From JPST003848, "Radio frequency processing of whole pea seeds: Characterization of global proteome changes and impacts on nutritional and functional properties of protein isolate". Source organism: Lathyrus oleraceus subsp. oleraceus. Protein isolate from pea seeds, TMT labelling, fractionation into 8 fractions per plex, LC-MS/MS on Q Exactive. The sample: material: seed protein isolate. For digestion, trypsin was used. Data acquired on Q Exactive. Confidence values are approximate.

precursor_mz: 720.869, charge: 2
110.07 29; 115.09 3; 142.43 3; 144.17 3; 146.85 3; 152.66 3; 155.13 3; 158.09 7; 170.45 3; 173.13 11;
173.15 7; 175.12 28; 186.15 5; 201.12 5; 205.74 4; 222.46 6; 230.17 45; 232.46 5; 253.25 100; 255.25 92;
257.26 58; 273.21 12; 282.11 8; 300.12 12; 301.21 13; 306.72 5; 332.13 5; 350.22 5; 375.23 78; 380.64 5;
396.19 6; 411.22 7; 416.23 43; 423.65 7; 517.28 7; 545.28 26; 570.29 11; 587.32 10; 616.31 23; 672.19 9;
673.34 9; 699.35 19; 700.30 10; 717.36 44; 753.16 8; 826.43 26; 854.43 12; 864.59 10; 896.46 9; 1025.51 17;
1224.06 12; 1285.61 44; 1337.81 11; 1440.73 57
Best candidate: [TMT6plex]-ADEATHPDSLR
Estimated probability: 99%
PTMs: a TMT 6/10/11-plex tag on the N-terminus
Calculated monoisotopic mass: 1439.7208 Da
Share of listed intensity explained: 53%
Backbone bonds with an ion: 8 of 10
From protein: Probable aquaporin TIP-type (KIW84_013311, A0A9D5GXV7)
Protein's organism: Pisum sativum
Measured neutral mass: 1439.723 Da
Annotation: 375.23 y3; 1440.73 p; 230.17 whole tag; 717.36 b5; 416.23 b2; 110.07 imm. H; 175.12 y1; 545.28 b3; 826.43 a6; 616.31 b4; 699.35 b5-H2O; 1025.51 y9; 301.21 b1; 273.21 a1; 300.12 int PDS; 854.43 b6; 570.29 y5-NH3; 587.32 y5; 896.46 y8; 282.11 int PDS-H2O; 517.28 a3; 158.09 y1-NH3